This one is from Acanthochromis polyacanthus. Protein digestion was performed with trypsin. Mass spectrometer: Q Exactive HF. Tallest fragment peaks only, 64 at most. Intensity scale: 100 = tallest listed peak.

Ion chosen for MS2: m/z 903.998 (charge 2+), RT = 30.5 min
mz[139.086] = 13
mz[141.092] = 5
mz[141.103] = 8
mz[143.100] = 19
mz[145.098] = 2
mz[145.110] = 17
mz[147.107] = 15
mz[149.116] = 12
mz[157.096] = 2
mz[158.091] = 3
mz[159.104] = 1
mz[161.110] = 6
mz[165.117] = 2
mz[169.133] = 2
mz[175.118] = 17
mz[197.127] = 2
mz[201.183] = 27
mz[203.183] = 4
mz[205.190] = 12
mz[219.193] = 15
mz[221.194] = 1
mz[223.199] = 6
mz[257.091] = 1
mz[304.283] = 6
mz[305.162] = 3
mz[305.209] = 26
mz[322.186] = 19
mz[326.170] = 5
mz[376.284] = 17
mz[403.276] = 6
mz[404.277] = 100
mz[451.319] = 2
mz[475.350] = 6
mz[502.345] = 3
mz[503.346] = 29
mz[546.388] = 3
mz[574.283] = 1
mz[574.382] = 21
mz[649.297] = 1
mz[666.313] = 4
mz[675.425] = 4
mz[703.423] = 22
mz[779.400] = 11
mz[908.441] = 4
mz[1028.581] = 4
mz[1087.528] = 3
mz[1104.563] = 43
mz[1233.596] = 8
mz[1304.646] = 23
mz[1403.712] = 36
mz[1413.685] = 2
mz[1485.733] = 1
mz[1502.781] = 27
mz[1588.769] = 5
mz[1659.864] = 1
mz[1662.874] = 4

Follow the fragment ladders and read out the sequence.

The neutral mass of the precursor (m/z 903.998, 2+) is 1805.981 Da.

y ladder, starting at 19.018 for water plus a proton, read from the C-terminus:
y1 175.118: +156.100 = R
y2 322.186: +147.068 = F
y? 666.313: +344.127 = an unresolved gap
y? 779.400: +113.087 = L/I
y? 908.441: +129.041 = E
y? 1104.563: +196.122 = a gap, perhaps P + V
y? 1233.596: +129.033 = E
y? 1304.646: +71.050 = A
y? 1403.712: +99.066 = V
From the last y ion to the whole peptide (MH+): 403.28 = V with the terminal +304.21

We read the b series from the N-terminus, starting from a proton (1.007):
b1 404.277: +403.270 = V with the terminal +304.21
b2 503.346: +99.069 = V
b3 574.382: +71.036 = A
b4 703.423: +129.041 = E
b? 1028.581: +325.158 = an unresolved gap

Result: [iTRAQ8plex]-VVAE(196.122 Da)EL(344.127 Da)FR, incomplete where a mass is shown. L = Leu or Ile.

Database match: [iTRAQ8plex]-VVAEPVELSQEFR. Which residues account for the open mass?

Gap 196.122 -> PV (196.121)
Gap 344.127 -> SQE (344.133)
The whole peptide comes to 1805.983 Da, against 1805.981 measured.

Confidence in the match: firm, 99%
Fragment assignments: 158.091 (y1-NH3), 169.133 (int(PV-CO)), 175.118 (y1), 197.127 (int(PV)), 305.162 (y2-NH3), 305.209 (whole tag), 322.186 (y2), 326.170 (int(EPV)), 376.284 (a1), 404.277 (b1), 475.350 (a2), 503.346 (b2), 546.388 (a3), 574.382 (b3), 649.297 (y5-NH3), 666.313 (y5), 675.425 (a4), 703.423 (b4), 779.400 (y6), 908.441 (y7), 1028.581 (b7), 1087.528 (y9-NH3), 1104.563 (y9), 1233.596 (y10), 1304.646 (y11), 1403.712 (y12)